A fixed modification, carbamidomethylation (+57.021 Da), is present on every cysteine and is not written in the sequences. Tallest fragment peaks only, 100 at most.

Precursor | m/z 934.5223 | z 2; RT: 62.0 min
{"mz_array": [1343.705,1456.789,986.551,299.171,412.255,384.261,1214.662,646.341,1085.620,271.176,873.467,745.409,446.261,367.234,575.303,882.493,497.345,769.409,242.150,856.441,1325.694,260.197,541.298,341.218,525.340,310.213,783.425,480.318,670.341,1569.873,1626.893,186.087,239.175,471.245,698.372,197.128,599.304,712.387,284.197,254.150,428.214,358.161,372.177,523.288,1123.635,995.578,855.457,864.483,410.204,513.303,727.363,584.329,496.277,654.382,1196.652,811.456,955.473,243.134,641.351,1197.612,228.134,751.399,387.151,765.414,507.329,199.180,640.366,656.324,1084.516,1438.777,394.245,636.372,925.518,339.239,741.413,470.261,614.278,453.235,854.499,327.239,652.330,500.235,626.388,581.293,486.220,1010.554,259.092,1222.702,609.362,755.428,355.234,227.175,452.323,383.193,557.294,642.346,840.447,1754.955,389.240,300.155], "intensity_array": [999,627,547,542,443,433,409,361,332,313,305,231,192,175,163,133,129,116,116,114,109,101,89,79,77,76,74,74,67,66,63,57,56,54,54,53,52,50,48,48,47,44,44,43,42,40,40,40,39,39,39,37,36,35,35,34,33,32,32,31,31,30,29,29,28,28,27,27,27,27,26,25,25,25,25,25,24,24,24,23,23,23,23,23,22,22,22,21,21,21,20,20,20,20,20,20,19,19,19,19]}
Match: IGAGLIEEVIQVAEGELK - 99%
PTMs: none; Calculated monoisotopic mass: 1867.0302 Da; Error: -0.1 ppm; Intensity explained: 82%; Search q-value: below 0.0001
Annotated peaks: 260.197 y2, 389.240 y3, 446.261 y4, 575.303 y5, 646.341 y6, 745.409 y7, 873.467 y8, 986.551 y9, 1085.620 y10, 1214.662 y11, 1343.705 y12, 1456.789 y13, 1569.873 y14, 1626.893 y15, 1754.955 y17, 242.150 b3, 299.171 b4, 412.255 b5, 525.340 b6, 654.382 b7, 783.425 b8, 882.493 b9, 995.578 b10, 1123.635 b11, 1222.702 b12, 557.294 y5-H2O, 855.457 y8-H2O, 856.441 y8-NH3, 1196.652 y11-H2O, 1325.694 y12-H2O, 1438.777 y13-H2O, 394.245 b5-H2O, 507.329 b6-H2O, 636.372 b7-H2O, 765.414 b8-H2O, 864.483 b9-H2O, 271.176 a4, 384.261 a5, 497.345 a6, 626.388 a7, 755.428 a8, 854.499 a9, 925.518 parent-H2O++, 186.087 internal-GAG, 199.180 internal-LI-CO, 227.175 internal-LI, 228.134 internal-QV, 243.134 internal-IE, 259.092 internal-EE, 284.197 internal-GLI, 300.155 internal-VAE, 341.218 internal-VIQ, 355.234 internal-AGLI, 358.161 internal-EEV, 372.177 internal-IEE, 387.151 internal-AEGE, 428.214 internal-QVAE, 470.261 internal-EVIQ, 471.245 internal-IEEV

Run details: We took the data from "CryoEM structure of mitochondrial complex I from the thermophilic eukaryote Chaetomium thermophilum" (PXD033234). The material is from Thermochaetoides thermophila. Sample conditions: material: purified mitochondrial complex I. Cleavage enzyme: trypsin. MS/MS on Orbitrap Fusion Lumos, fragmentation by HCD.